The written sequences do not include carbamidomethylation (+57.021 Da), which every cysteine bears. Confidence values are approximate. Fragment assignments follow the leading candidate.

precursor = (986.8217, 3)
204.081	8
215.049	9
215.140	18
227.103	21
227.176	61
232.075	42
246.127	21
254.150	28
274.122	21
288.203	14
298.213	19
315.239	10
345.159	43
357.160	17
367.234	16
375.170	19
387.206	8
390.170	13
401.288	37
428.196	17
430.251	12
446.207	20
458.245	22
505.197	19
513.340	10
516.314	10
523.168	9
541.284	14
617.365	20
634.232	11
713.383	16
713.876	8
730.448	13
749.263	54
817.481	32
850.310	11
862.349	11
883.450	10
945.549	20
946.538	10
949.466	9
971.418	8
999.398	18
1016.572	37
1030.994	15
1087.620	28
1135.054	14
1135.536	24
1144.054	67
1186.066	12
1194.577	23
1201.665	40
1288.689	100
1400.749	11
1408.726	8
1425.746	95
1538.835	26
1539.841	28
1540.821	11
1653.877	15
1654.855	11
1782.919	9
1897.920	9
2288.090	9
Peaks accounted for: y2 at 288.203, y3 at 401.288, y4 at 516.314, y5 at 617.365, y6 at 730.448, y7 at 817.481, y8 at 945.549, y9 at 1016.572, y10 at 1087.620, y11 at 1201.665, y12 at 1288.689, y13 at 1425.746, y13++ at 713.383, y14 at 1538.835, y15 at 1653.877, y16 at 1782.919, y17 at 1897.920, y17++ at 949.466, y18++ at 1030.994, y20++ at 1144.054, y21++ at 1194.577, b2 at 227.176, b3 at 298.213, b4 at 458.245, y13-NH3 at 1408.726, y16-NH3++ at 883.450, y20-H2O++ at 1135.054, y20-NH3++ at 1135.536, y21-NH3++ at 1186.066, a4 at 430.251, int AC-CO at 204.081, int LT at 215.140, int PE at 227.103, int AC at 232.075, int CL-CO at 246.127, int CL at 274.122, int IAC at 345.159, int CLT-H2O at 357.160, int CLT at 375.170, int PEY at 390.170, int ACLT at 446.207, int PEYD at 505.197, int YDED at 523.168, int PEYDED at 749.263, y14 13C at 1539.841
Ranking:
* LIACLTPEYDEDIHSNAAQSLTDIIR (99%)
Modifications: only the fixed ones
Calculated monoisotopic mass: 2957.4441 Da
Mass error: -0.3 ppm
Explained intensity: 83%
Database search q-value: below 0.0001
From protein: Uncharacterized protein (DPMN_013025, A0A9D4N4K7)
Location: 195-220
Order not shown by the fragments: P7-E8, I25-R26

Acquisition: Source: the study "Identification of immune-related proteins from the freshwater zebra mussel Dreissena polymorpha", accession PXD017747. Organism of origin: Dreissena polymorpha. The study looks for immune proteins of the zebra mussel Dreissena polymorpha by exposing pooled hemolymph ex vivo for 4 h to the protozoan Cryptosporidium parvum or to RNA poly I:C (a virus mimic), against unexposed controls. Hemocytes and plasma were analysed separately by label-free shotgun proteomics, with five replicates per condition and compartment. Proteins were subjected to digestion with trypsin. MS/MS acquired on Q Exactive HF.